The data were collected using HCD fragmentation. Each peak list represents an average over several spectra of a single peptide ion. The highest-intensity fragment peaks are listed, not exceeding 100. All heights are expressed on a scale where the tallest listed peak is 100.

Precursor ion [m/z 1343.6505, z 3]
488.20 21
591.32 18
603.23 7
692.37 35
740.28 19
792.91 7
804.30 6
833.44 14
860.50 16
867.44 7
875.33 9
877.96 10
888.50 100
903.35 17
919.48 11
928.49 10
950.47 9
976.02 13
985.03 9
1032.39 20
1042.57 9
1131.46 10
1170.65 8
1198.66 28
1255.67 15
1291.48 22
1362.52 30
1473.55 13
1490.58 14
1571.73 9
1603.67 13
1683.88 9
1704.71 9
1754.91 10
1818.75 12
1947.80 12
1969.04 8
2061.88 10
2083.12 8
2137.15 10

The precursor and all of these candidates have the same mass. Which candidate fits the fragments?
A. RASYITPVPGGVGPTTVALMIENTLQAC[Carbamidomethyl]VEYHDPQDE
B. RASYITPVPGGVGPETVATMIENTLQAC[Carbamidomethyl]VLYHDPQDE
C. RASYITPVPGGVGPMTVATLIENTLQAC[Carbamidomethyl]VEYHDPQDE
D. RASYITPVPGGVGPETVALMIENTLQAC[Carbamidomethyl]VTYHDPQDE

C, RASYITPVPGGVGPMTVATLIENTLQAC[Carbamidomethyl]VEYHDPQDE.

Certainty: 99%
Annotation:
mz,ion
488.20,y4
603.23,y5
740.28,y6
903.35,y7
1032.39,y8
1131.46,y9
1291.48,y10
1362.52,y11
1490.58,y12
1603.67,y13
1704.71,y14
1818.75,y15
1947.80,y16
591.32,b5
692.37,b6
888.50,b8
1042.57,b10
1198.66,b12
1255.67,b13
792.91,b16^2
1683.88,b17
1754.91,b18
877.96,b18^2
928.49,b19^2
1969.04,b20
985.03,b20^2
1473.55,y12-NH3
833.44,b17-H2O^2
919.48,b19-H2O^2
976.02,b20-H2O^2
860.50,a8
1170.65,a12